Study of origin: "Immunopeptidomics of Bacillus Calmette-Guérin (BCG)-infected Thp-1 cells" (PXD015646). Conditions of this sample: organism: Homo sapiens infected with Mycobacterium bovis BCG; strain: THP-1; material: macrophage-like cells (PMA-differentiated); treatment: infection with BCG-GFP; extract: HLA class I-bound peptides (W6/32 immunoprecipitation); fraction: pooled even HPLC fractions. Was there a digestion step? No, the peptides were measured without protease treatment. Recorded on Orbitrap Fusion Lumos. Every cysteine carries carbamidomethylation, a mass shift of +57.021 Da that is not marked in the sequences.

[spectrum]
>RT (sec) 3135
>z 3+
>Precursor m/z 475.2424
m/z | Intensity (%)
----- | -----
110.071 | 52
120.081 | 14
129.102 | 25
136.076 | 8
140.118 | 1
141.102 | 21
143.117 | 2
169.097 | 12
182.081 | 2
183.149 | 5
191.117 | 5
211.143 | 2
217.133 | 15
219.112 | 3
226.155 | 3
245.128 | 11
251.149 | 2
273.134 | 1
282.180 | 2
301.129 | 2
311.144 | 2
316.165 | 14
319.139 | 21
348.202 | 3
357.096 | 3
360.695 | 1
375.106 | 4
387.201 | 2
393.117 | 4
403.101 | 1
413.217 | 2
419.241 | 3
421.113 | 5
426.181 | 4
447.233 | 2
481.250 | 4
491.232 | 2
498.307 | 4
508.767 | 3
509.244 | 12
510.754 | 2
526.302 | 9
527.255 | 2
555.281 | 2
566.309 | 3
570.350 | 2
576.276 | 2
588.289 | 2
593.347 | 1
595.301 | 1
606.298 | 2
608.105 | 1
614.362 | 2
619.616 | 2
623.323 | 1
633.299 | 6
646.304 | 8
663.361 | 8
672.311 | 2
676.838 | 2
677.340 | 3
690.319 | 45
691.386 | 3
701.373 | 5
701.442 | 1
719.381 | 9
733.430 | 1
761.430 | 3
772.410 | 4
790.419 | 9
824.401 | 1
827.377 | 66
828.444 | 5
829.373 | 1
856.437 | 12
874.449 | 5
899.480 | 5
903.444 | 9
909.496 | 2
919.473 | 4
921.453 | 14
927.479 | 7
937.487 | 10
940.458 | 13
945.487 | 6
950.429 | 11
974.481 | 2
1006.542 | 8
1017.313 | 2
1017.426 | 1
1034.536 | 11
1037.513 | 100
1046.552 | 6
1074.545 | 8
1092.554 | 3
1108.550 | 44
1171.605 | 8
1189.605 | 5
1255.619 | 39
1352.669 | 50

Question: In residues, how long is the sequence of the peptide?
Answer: 14 residues.

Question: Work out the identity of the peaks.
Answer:
110.071	immonium H
120.081	immonium F
136.076	immonium Y
141.102	a2+
169.097	b2+
182.081	y1+
183.149	internal PL-CO
191.117	internal FA-CO
211.143	internal PL
217.133	internal PF-CO
219.112	internal FA
245.128	internal PF
251.149	internal LH
282.180	internal APL
301.129	y2-H2O+
316.165	b3+
319.139	y2+
348.202	internal PLH
387.201	b4+
413.217	internal PFAP
419.241	internal APLH
526.302	internal PFAPL
576.276	y5+
633.299	y6+
663.361	internal PFAPLH
672.311	y7-H2O+
676.838	y13++
690.319	y7+
827.377	y8+
940.458	y9+
974.481	b11-H2O+
1037.513	y10+
1108.550	y11+
1255.619	y12+
1352.669	y13+

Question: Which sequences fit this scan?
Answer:
#1 APFAPLHGGGSLHY (99%)

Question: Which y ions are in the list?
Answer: y1, y2, y5, y6, y7, y8, y9, y10, y11, y12 and y13.

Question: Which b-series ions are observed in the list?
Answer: b2, b3 and b4.

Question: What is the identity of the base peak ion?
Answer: Peak m/z 1037.513 -> y10+: the last 10 residues (PLHGGGSLHY), charge 1+.